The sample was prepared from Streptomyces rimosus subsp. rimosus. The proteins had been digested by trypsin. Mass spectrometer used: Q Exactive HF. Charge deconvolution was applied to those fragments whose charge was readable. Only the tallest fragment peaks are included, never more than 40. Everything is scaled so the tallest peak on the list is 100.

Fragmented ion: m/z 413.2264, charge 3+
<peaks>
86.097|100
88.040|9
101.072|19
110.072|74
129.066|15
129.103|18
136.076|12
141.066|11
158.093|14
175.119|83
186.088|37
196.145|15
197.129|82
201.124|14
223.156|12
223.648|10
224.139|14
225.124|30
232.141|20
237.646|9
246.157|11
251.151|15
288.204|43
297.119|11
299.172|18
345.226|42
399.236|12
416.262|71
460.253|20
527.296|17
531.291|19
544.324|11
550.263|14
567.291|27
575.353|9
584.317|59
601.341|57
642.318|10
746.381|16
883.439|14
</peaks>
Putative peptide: QIIHSQADIGR - confident
Precursor mass error: -0.1 ppm; Share of listed intensity explained: 48%; Source protein: Adenylyltransferase/sulfurtransferase MoeZ (moeZ, A0ABY3Z0B4); Protein's organism: Streptomyces rimosus; Residues whose order the peaks leave open: Q1-I3, S5-Q6
Annotation: imm. L/I (86.10), imm. D (88.04), a1 (101.07), imm. H (110.07), y1-NH3 (158.09), y1 (175.12), int(IH-CO) (223.16), b2-H2O (224.14), b2-NH3 (225.12), y2 (232.14), b4-H2O++ (237.65), int(IH) (251.15), y3 (345.23), y4 (460.25), y5 (531.29), y6-NH3 (642.32), y7 (746.38), y8 (883.44)